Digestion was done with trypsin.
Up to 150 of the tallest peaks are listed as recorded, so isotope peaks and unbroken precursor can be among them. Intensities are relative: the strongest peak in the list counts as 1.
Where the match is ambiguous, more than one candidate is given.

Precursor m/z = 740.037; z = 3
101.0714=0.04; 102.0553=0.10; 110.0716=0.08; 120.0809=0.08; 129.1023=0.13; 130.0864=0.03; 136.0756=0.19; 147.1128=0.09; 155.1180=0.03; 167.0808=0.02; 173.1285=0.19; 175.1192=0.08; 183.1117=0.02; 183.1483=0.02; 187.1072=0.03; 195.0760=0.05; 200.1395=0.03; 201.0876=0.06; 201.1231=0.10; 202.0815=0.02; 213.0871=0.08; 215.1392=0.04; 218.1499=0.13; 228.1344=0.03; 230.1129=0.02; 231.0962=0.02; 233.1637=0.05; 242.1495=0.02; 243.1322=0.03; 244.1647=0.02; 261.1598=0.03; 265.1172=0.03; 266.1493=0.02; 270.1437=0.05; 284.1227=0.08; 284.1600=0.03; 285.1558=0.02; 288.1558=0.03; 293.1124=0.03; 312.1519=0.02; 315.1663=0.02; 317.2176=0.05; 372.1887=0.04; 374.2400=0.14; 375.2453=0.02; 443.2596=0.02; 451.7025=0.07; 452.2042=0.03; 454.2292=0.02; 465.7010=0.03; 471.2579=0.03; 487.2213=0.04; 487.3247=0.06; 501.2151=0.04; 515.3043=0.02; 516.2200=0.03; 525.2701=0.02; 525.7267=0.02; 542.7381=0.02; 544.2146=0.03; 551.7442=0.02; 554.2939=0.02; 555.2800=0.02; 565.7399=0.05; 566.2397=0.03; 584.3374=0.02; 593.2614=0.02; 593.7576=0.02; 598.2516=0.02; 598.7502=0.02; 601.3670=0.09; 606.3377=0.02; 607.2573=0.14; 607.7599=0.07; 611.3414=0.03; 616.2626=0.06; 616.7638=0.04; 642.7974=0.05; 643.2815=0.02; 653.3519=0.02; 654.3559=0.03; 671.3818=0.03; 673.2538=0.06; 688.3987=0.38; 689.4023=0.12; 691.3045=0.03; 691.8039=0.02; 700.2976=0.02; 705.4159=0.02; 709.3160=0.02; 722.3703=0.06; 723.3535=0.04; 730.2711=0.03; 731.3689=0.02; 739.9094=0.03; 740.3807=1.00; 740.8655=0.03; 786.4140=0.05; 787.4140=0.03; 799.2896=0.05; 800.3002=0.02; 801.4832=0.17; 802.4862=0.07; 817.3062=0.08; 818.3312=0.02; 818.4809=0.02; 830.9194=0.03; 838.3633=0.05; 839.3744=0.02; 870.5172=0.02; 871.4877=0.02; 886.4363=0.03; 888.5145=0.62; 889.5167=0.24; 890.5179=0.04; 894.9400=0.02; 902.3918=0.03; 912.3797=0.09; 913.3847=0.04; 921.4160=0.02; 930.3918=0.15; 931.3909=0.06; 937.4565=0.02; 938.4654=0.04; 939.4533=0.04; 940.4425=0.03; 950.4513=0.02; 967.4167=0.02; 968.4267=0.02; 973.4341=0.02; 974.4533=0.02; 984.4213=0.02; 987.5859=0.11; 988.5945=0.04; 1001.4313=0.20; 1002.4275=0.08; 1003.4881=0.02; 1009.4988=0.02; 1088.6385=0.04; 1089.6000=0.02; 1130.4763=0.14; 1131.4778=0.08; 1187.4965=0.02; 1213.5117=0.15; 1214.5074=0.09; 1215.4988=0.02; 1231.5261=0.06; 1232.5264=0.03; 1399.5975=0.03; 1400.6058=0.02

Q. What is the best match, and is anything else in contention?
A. YENHEGSLAETVSISNLGVAK, probability 0.99

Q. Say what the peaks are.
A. 102.0553 immonium E | 110.0716 immonium H | 129.1023 y1-H2O | 130.0864 y1-NH3 | 136.0756 immonium Y | 147.1128 y1 | 187.1072 int(VS) | 200.1395 y2-H2O | 201.0876 int(AE) | 201.1231 y2-NH3 | 202.0815 int(SN) | 213.0871 int(ET-H2O) | 218.1499 y2 | 228.1344 int(NL) | 231.0962 int(ET) | 244.1647 y5^2 | 265.1172 a2 | 270.1437 int(TVS-H2O) | 285.1558 int(NLG) | 288.1558 int(TVS) | 293.1124 b2 | 315.1663 int(ISN) | 317.2176 y3 | 372.1887 int(SNLG) | 374.2400 y4 | 375.2453 y4 isotope | 465.7010 b8^2 | 487.3247 y5 | 501.2151 b9^2 | 516.2200 a4 | 544.2146 b4 | 565.7399 b10^2 | 566.2397 b10^2 isotope | 584.3374 y6-NH3 | 601.3670 y6 | 607.2573 b11-H2O^2 | 607.7599 b11-H2O^2 isotope | 616.2626 b11^2 | 616.7638 b11^2 isotope | 673.2538 b5 | 688.3987 y7 | 689.4023 y7 isotope | 709.3160 b13^2 | 730.2711 b6 | 801.4832 y8 | 802.4862 y8 isotope | 817.3062 b7 | 871.4877 y9-NH3 | 888.5145 y9 | 889.5167 y9 isotope | 890.5179 y9 2nd isotope | 912.3797 b8-H2O | 913.3847 b8-H2O isotope | 930.3918 b8 | 931.3909 b8 isotope | 973.4341 a9 | 987.5859 y10 | 988.5945 y10 isotope | 1001.4313 b9 | 1002.4275 b9 isotope | 1088.6385 y11 | 1130.4763 b10 | 1131.4778 b10 isotope | 1213.5117 b11-H2O | 1214.5074 b11-H2O isotope | 1231.5261 b11 | 1232.5264 b11 isotope | 1399.5975 b13-H2O | 1400.6058 b13-H2O isotope

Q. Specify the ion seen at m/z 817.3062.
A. That's b7 at m/z 817.3062, in other words the first 7 residues (YENHEGS), charge 1+.